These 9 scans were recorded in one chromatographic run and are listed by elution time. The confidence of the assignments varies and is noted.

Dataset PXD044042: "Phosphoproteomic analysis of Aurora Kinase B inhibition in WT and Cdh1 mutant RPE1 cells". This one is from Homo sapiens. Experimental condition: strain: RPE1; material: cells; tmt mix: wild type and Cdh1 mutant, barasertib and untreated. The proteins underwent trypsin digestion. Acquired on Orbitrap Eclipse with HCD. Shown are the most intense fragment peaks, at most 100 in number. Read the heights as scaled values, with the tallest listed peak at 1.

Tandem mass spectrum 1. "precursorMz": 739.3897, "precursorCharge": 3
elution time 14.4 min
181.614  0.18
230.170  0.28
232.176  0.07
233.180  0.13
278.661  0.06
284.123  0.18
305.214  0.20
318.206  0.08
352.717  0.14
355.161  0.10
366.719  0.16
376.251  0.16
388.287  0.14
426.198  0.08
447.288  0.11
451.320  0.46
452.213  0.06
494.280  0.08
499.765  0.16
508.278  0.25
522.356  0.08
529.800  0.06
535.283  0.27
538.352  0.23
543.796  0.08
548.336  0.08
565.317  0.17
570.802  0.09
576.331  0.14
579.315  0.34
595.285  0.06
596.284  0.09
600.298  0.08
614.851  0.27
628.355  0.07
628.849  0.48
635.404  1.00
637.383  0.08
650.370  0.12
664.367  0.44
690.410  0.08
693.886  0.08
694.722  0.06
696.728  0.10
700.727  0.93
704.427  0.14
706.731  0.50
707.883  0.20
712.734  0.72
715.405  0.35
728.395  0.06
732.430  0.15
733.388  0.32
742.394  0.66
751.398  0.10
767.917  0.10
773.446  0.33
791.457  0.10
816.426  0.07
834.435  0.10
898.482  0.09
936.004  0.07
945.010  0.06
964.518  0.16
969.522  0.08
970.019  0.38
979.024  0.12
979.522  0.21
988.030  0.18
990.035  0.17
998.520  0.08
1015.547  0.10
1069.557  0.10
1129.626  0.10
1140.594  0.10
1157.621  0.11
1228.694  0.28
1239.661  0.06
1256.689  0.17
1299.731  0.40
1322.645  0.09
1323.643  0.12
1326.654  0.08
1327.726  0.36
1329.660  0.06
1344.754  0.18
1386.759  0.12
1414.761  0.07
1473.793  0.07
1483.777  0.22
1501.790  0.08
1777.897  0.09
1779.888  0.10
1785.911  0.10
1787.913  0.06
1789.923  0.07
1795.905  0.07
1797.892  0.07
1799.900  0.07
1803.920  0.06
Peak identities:
ion	m/z
y1 +K[TMTpro]	451.320
y2 +S	538.352
y3 +P	635.404
y3++	318.206
b1 +[TMTpro]-A	376.251
b2 +A	447.288
b3 +E	576.331
b4 +R	732.430
b4++	366.719
b7 +PGE	1015.547
b7++	508.278
b8++ +A	543.796
b9 +A	1157.621
b9++	579.315
b10 +V	1256.689
b10++	628.849
b11 +A	1327.726
b11++	664.367
b12 +S	1414.761
b12++	707.883
y4-H3PO4	704.427
y4-H3PO4++	352.717
y5-H3PO4	791.457
y12-H3PO4	1386.759
y12-H3PO4++	693.886
b4-NH3	715.405
b7-NH3	998.520
b7-NH3++	499.765
b8-NH3	1069.557
b8-NH3++	535.283
b9-NH3	1140.594
b9-NH3++	570.802
b10-NH3	1239.661
b13-H3PO4	1483.777
b13-H3PO4++	742.394
b15-H3PO4++	834.435
a3	548.336
a9	1129.626
a10	1228.694
a11	1299.731
parent-H3PO4+++	706.731
parent-H2O+++	733.388
PGE internal	284.123
PGEA internal	355.161
PGEAA internal	426.198
whole tag	305.214
Likeliest peptide: [TMTpro]-AAERPGEAAVASS[Phospho]PSK[TMTpro]
Confidence in the match: confident, 99%
Other possibilities: nothing close

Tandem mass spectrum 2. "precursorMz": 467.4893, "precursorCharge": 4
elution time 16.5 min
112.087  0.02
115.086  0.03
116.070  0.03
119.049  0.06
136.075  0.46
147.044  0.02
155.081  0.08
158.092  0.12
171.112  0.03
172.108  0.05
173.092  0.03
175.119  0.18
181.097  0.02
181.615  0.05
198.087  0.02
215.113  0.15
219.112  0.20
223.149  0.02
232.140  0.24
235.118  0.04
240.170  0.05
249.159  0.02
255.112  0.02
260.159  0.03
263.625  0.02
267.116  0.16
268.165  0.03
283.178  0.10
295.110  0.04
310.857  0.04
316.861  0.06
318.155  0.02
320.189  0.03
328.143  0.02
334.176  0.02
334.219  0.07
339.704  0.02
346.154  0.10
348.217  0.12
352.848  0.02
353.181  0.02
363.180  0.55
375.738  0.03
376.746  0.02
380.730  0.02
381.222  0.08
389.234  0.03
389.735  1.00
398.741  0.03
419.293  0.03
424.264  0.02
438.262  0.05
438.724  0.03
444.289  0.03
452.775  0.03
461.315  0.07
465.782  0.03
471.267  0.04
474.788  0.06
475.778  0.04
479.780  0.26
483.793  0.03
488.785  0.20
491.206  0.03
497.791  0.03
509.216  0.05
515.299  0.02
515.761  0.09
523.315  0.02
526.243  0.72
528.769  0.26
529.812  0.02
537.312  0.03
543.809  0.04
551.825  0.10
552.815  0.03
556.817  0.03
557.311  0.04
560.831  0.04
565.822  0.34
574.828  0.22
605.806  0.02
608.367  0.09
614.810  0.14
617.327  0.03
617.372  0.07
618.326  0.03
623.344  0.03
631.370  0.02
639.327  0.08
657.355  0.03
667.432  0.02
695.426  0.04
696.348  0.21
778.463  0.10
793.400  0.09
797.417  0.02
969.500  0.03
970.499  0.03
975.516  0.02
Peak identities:
ion	m/z
y1 +R	175.119
y2 +G	232.140
y3 +M	363.180
y4 +Y	526.243
y4++	263.625
y5 +I	639.327
y6 +G	696.348
y7 +P	793.400
b1 +[TMTpro]-R	461.315
b3 +PH	695.426
b3++	348.217
b4++ +T[Phospho]	438.724
b8++	614.810
y1-NH3	158.092
y2-NH3	215.113
y3-NH3	346.154
y4-NH3	509.216
y4-NH3++	255.112
b3-NH3++	339.704
b4-H3PO4	778.463
b4-H3PO4++	389.735
b5-H3PO4++	438.262
b6-H3PO4++	488.785
b6-H2O++	528.769
b7-H3PO4++	537.312
b8-H3PO4++	565.822
b8-H2O++	605.806
a3	667.432
PG internal	155.081
GI internal	171.112
PH internal	235.118
YM-CO internal	267.116
PGI internal	268.165
YM internal	295.110
GIY internal	334.176
PTPG internal	353.181
immonium R-NH3	112.087
immonium Y	136.075
Likeliest peptide: [TMTpro]-RPHT[Phospho]PTPGIYMGR
Confidence in the match: confident, 99%
Other possibilities: nothing close

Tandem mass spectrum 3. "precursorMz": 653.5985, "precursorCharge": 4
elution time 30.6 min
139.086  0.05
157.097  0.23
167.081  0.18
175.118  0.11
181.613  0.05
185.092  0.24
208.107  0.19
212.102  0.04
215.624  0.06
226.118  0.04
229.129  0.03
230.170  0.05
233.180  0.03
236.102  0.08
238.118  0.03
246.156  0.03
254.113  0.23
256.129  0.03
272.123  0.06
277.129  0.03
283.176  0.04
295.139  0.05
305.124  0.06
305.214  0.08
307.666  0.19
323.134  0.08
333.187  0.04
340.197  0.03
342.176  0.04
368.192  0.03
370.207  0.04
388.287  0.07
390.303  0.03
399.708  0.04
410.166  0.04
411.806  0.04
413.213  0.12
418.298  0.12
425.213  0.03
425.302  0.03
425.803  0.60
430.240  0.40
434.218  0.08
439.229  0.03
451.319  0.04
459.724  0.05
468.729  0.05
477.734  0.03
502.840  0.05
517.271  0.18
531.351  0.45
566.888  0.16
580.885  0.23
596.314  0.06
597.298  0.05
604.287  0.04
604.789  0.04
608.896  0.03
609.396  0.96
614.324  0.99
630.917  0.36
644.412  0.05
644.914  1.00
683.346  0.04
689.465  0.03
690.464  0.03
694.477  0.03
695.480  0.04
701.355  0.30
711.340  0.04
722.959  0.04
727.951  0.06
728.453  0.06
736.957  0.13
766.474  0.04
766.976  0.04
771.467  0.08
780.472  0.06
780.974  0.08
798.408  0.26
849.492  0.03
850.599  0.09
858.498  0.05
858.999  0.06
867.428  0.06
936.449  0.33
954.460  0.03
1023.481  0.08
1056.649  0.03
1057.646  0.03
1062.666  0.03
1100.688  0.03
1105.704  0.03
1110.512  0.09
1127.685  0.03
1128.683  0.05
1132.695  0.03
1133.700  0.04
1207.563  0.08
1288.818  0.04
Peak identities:
ion	m/z
y1 +R	175.118
y2 +A	246.156
y3 +S	333.187
y4 +P	430.240
y4++	215.624
y5 +S	517.271
y6 +P	614.324
y6++	307.666
y7 +S	701.355
y8 +P	798.408
y8++	399.708
b1 +[TMTpro]-L	418.298
b2 +K[TMTpro]	850.599
b2++	425.803
b4++ +PG	502.840
b5++ +G	531.351
b6++ +V	580.885
b7++ +G	609.396
b8 +A	1288.818
b8++	644.914
b10++ +PS	736.957
b11++ +S	780.472
y2-NH3	229.129
y4-NH3	413.213
y6-H2O	596.314
y6-NH3	597.298
y7-H2O	683.346
y7-H2O++	342.176
y9-H3PO4	867.428
y9-H3PO4++	434.218
y10-H3PO4	954.460
y10-H3PO4++	477.734
b10-H2O++	727.951
b11-H2O++	771.467
b13-H3PO4++	858.498
a1	390.303
GV internal	157.097
PS-H2O internal	167.081
PS internal	185.092
PGG internal	212.102
GAP internal	226.118
APS-H2O internal	238.118
PSS-H2O internal	254.113
APS internal	256.129
PSS internal	272.123
PGGVG internal	368.192
PGGVGA internal	439.229
whole tag	305.214
b10-H2O++ iso1	728.453
b11++ iso1	780.974
b13-H3PO4++ iso1	858.999
Likeliest peptide: [TMTpro]-LK[TMTpro]PGGVGAPSSSS[Phospho]PSPSPSAR
Confidence in the match: confident, 98%
Other possibilities: nothing close

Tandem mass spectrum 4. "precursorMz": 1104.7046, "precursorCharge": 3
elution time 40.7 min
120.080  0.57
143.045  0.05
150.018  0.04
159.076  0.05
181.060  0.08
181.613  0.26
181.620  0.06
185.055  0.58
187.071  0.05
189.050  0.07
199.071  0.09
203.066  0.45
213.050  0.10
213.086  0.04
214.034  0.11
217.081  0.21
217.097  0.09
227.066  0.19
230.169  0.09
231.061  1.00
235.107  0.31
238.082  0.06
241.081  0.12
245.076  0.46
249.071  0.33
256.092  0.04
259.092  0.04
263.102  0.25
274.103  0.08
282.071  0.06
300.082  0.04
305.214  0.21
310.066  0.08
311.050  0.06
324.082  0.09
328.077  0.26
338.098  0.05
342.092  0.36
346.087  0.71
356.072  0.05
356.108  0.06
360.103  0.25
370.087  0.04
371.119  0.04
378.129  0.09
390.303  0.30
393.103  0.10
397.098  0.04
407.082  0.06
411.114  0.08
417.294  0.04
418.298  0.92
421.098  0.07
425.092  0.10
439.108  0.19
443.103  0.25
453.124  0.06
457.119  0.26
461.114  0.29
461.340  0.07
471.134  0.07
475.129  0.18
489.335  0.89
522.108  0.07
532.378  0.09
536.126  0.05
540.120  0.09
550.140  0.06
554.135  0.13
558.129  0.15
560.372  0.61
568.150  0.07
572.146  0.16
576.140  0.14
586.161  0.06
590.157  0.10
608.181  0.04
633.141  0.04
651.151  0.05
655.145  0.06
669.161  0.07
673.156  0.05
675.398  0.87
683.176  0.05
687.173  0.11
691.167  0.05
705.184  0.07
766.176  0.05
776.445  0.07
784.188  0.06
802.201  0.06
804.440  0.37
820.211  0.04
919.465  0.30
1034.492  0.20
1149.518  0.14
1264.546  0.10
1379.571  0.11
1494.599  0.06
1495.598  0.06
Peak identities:
ion	m/z
y2 +DD	249.071
b1 +[TMTpro]-L	418.298
b2 +A	489.335
b3 +A	560.372
b4 +D	675.398
b5 +E	804.440
b6 +D	919.465
b7 +D	1034.492
b8 +D	1149.518
b9 +D	1264.546
b10 +D	1379.571
b11 +D	1494.599
y2-H2O	231.061
y3-H2O	378.129
y5-H2O	608.181
a1	390.303
a2	461.340
a3	532.378
a5	776.445
AD-CO internal	159.076
AD internal	187.071
DE-CO internal	217.081
DE-H2O internal	227.066
DF-CO internal	235.107
EE-H2O internal	241.081
DE internal	245.076
EE internal	259.092
DF internal	263.102
DED-H2O internal	342.092
DDD internal	346.087
DED internal	360.103
DDDD internal	461.114
DEDD internal	475.129
immonium F	120.080
whole tag	305.214
b11 iso1	1495.598
Likeliest peptide: [TMTpro]-LAADEDDDDDDEEDDDEDDDDDDFDD
Confidence in the match: fairly confident, 90%
Other possibilities: nothing close

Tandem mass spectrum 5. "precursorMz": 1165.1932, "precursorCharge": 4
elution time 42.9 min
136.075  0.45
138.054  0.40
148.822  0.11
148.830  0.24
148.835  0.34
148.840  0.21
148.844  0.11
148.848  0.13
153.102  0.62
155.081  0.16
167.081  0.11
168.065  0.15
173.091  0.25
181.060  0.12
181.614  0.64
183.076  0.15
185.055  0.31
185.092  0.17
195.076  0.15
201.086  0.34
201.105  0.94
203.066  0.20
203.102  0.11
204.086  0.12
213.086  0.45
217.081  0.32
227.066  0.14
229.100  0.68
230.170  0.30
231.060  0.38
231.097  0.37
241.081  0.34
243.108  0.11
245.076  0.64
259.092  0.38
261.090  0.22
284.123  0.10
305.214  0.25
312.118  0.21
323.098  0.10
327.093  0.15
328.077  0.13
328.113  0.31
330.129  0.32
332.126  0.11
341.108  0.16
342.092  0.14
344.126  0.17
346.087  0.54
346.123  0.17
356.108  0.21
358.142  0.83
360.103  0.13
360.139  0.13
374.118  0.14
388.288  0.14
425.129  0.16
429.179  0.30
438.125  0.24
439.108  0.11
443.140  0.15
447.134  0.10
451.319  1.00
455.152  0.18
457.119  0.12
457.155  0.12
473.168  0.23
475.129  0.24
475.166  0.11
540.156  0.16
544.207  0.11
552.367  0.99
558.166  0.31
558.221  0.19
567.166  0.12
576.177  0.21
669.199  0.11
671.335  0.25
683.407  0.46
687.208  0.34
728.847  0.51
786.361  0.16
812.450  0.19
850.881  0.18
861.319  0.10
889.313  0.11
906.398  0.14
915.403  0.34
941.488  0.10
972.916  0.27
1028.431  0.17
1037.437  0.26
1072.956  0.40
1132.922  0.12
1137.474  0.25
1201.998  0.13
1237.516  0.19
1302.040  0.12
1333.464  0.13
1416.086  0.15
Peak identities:
ion	m/z
y1 +K[TMTpro]	451.319
y2 +T	552.367
y3 +M	683.407
y4 +E	812.450
y5 +E	941.488
y8++ +RDE	671.335
y9++ +D	728.847
y10++ +D	786.361
y11++ +E	850.881
y12++ +E	915.403
y13++ +D	972.916
y14++ +E	1037.437
y15++ +A	1072.956
y16++ +E	1137.474
y17++ +E	1201.998
y18++ +A	1237.516
y19++ +E	1302.040
y21++ +PM	1416.086
b2 +DD	231.060
b3 +D	346.087
b4 +E	475.129
b5 +T	576.177
y12-H2O++	906.398
y14-H2O++	1028.431
b3-H2O	328.077
b4-H2O	457.119
b5-H2O	558.166
b6-H2O	687.208
a2	203.066
a4	447.134
EAE-H2O internal	312.118
DET-H2O internal	328.113
EAE internal	330.129
MEA internal	332.126
DDE-H2O internal	342.092
DPM internal	344.126
DET internal	346.123
EED-H2O internal	356.108
PME internal	358.142
DDE internal	360.103
ETE internal	360.139
EED internal	374.118
PMEA internal	429.179
DPME internal	473.168
DETE internal	475.166
PMEAE internal	558.221
immonium Y	136.075
whole tag	305.214
Likeliest peptide: DDDETEEDNNQDEYDPMEAEEAEDEEDDRDEEEMTK[TMTpro]
Confidence in the match: confident, 99%
Other possibilities: nothing close

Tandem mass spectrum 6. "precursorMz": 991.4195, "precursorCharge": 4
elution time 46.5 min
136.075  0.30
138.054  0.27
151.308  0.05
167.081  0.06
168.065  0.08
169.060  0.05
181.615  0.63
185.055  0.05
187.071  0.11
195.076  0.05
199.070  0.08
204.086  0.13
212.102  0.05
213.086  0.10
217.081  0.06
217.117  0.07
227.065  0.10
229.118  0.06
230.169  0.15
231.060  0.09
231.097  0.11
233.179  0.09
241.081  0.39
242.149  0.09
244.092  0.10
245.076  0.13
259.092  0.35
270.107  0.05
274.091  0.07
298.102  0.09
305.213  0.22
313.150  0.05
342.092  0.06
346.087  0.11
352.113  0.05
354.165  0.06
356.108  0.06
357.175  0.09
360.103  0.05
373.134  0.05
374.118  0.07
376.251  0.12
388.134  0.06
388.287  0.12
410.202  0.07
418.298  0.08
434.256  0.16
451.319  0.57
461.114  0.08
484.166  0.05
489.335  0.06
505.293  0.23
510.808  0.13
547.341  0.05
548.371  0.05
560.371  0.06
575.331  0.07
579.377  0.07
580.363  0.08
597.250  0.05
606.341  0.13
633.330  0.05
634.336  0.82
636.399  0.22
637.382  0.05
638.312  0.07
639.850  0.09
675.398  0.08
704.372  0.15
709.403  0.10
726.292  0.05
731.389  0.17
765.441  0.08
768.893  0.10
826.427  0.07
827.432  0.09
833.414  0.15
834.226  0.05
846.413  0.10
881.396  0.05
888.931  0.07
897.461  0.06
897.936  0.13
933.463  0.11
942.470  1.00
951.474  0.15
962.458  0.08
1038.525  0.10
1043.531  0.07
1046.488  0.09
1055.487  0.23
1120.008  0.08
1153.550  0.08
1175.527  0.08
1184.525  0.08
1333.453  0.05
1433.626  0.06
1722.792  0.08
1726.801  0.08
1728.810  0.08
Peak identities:
ion	m/z
y1 +K[TMTpro]	451.319
y2 +E	580.363
y3 +G	637.382
y7++	510.808
y8++ +E	575.331
y9++ +E	639.850
y10++ +E	704.372
y11++ +E	768.893
y12++ +E	833.414
y13++ +E	897.936
y14++ +E	962.458
y16++ +GE	1055.487
y17++ +E	1120.008
y18++ +E	1184.525
b2 +EE	259.092
b11	1333.453
y13-H2O++	888.931
y16-H2O++	1046.488
y18-H2O++	1175.527
b2-H2O	241.081
b3-H2O	354.165
b5-H2O	597.250
b6-H2O	726.292
a2	231.097
EGG internal	244.092
EDD-H2O internal	342.092
DDD internal	346.087
DEE-H2O internal	356.108
IQD internal	357.175
EDD internal	360.103
QDE internal	373.134
DEE internal	374.118
EEE internal	388.134
DDDD internal	461.114
immonium Y	136.075
whole tag	305.213
Likeliest peptide: EEIQDEEDDDDYVEEGEEEEEEEEGGLRGEK[TMTpro]
Confidence in the match: fairly confident, 90%
Other possibilities: nothing close

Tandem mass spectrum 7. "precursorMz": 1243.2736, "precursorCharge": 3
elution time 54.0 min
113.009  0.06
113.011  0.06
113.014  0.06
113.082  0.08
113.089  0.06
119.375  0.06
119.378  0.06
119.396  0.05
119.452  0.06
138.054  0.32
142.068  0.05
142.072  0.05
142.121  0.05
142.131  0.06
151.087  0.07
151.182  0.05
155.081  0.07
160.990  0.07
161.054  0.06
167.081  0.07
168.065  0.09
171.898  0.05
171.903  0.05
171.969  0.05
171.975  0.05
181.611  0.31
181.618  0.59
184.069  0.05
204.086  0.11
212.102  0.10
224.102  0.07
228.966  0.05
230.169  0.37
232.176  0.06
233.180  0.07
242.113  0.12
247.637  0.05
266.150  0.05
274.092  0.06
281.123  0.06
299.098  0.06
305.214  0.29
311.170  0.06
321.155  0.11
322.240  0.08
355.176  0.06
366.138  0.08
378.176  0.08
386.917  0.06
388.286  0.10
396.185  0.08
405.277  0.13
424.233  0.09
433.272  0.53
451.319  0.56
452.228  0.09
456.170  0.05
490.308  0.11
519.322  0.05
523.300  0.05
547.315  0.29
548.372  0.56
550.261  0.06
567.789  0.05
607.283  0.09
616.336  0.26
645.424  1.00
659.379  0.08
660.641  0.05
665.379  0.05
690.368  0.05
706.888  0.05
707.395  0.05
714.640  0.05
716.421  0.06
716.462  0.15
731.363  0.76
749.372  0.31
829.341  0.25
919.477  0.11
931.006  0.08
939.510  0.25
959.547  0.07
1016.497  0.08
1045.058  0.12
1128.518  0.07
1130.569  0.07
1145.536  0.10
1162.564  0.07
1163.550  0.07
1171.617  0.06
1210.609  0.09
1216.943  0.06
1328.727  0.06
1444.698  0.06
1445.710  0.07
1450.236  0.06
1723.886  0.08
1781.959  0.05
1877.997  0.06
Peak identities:
ion	m/z
y1 +K[TMTpro]	451.319
y2 +P	548.372
y3 +P	645.424
y4 +A	716.462
y6 +NE	959.547
y8 +PD	1171.617
y14++	939.510
y16++ +PN	1045.058
b1 +[TMTpro]-Q	433.272
b2 +N	547.315
b4 +S[Phospho]D	829.341
y14-NH3++	931.006
b3-H3PO4	616.336
b4-H3PO4	731.363
b7-H3PO4	1016.497
b8-H3PO4	1145.536
a1	405.277
a2	519.322
GP internal	155.081
PN internal	212.102
GPS-H2O internal	224.102
GPS internal	242.113
PPA internal	266.150
PAW internal	355.176
PSPN internal	396.185
PPAW internal	452.228
PDNE internal	456.170
PGPSPN internal	550.261
PPAWVR internal	707.395
whole tag	305.214
Likeliest peptide: [TMTpro]-QNS[Phospho]DPTSEGPGPSPNPPAWVRPDNEAPPK[TMTpro] at M+1
Confidence in the match: tentative, 50%
Other possibilities: [TMTpro]-QNSDPTSEGPGPS[Phospho]PNPPAWVRPDNEAPPK[TMTpro] at M+1 [tentative, 45%]
The doubt is over which residue is modified.

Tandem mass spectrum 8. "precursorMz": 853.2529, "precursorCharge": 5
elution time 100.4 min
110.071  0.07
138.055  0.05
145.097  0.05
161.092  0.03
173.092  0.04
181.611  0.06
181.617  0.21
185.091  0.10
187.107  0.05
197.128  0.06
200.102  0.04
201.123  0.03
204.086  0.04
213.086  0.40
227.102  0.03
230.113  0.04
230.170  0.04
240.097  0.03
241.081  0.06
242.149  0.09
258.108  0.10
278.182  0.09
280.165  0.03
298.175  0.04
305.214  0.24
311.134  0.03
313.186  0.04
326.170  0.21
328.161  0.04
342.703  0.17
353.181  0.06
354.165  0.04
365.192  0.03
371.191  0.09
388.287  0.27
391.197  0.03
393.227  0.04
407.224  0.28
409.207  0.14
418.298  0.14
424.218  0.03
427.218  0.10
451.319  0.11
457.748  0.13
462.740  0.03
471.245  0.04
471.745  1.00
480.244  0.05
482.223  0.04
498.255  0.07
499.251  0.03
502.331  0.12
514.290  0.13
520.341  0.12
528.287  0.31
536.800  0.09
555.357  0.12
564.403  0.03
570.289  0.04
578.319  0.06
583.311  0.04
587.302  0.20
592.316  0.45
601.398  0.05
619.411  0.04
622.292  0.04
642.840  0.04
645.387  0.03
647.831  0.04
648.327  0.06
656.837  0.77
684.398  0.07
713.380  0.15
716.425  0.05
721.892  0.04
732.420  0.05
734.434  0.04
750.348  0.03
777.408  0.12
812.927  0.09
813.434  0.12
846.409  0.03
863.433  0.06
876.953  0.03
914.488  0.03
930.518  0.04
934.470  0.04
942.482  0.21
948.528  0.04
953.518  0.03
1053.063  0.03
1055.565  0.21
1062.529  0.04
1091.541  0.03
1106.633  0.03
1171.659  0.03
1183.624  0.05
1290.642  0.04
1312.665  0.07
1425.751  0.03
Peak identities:
ion	m/z
y2 +AA	161.092
y6	587.302
y8 +SK[TMTpro]	1106.633
b1 +[TMTpro]-L	418.298
b2 +H	555.357
b2++	278.182
b3 +E	684.398
b3++	342.703
b4 +E	813.434
b4++	407.224
b5 +E	942.482
b5++	471.745
b6 +I	1055.565
b6++	528.287
b7 +Q	1183.624
b7++	592.316
b8 +E	1312.665
b8++	656.837
b9 +L	1425.751
b9++	713.380
b10++ +Q	777.408
b11++ +A	812.927
b12++ +Q	876.953
b5-H2O++	462.740
b7-H2O++	583.311
b8-H2O++	647.831
b8-NH3++	648.327
a5	914.488
TA-CO internal	145.097
TA internal	173.092
PD-CO internal	185.091
VS internal	187.107
QA internal	200.102
PD internal	213.086
QE-CO internal	230.113
QE-H2O internal	240.097
IQ internal	242.149
QE internal	258.108
LQA internal	313.186
PDL internal	326.170
QAQ internal	328.161
EIQ-H2O internal	353.181
QHV internal	365.192
EIQ internal	371.191
PDLT internal	427.218
PDLTA internal	498.255
QELQ internal	499.251
SK[TMTpro]-H2O internal	502.331
SK[TMTpro] internal	520.341
VSK[TMTpro]-H2O internal	601.398
VSK[TMTpro] internal	619.411
K[TMTpro]PD internal	645.387
SK[TMTpro]PD internal	732.420
DVSK[TMTpro] internal	734.434
immonium H	110.071
whole tag	305.214
Likeliest peptide: [TMTpro]-LHEEEIQELQAQIQEQHVQIDVDVSK[TMTpro]PDLTAA
Confidence in the match: fairly confident, 90%
Other possibilities: nothing close

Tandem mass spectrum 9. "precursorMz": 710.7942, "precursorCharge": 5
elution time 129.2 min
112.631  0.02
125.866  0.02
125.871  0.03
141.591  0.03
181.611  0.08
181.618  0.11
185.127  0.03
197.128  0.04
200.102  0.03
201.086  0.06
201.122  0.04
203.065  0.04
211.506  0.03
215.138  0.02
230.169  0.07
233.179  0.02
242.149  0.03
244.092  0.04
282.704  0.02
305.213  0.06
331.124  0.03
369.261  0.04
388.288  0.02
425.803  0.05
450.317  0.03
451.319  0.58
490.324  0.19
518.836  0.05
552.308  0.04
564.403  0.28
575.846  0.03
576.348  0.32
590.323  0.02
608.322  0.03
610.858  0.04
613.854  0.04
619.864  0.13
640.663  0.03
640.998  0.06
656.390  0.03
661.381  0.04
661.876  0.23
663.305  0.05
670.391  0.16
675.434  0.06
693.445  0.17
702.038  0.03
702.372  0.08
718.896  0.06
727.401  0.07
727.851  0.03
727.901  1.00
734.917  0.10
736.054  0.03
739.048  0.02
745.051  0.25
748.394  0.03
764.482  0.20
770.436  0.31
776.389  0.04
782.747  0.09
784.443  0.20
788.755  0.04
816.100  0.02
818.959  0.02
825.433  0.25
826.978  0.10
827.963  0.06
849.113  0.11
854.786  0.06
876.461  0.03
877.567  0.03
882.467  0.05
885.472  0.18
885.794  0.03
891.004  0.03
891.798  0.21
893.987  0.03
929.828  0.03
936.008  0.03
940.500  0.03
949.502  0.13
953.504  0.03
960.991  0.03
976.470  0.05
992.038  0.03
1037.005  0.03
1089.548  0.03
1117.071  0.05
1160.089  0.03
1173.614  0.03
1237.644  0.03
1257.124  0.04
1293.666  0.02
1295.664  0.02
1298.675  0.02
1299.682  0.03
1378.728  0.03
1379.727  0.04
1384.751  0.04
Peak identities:
ion	m/z
y1 +K[TMTpro]	451.319
y2 +L	564.403
y2++	282.704
y3 +E	693.445
y4 +A	764.482
y5 +I	877.567
y10++	734.917
y11++ +A	770.436
y12++ +I	826.978
y13++ +Q	891.004
y15++ +SD	992.038
b1++ +[TMTpro]-K[TMTpro]	369.261
b2++ +L	425.803
b3++ +E	490.324
b4++ +G	518.836
b5++ +D	576.348
b6++ +S	619.864
b7++ +T	670.391
b8++ +D	727.901
b9++ +L	784.443
b10++ +S	827.963
b11++ +D	885.472
b12++ +Q	949.502
b15++ +IAE[Cation:Na]	1117.071
b16++ +L	1173.614
b17++ +Q	1237.644
y3-H2O	675.434
b6-H2O++	610.858
b7-H2O++	661.381
b7-NH3++	661.876
b8-H2O++	718.896
b10-H2O++	818.959
b11-H2O++	876.461
b12-H2O++	940.500
IA internal	185.127
QA internal	200.102
AE internal	201.086
LS internal	201.122
DS internal	203.065
QI internal	242.149
DQ internal	244.092
SDQ internal	331.124
whole tag	305.213
Likeliest peptide: [TMTpro]-K[TMTpro]LEGDSTDLSDQIAELQAQIAELK[TMTpro] and a sodium ion in place of a proton (+21.982 Da), position not fixed by the fragments
Confidence in the match: fairly confident, 90%
Other possibilities: nothing close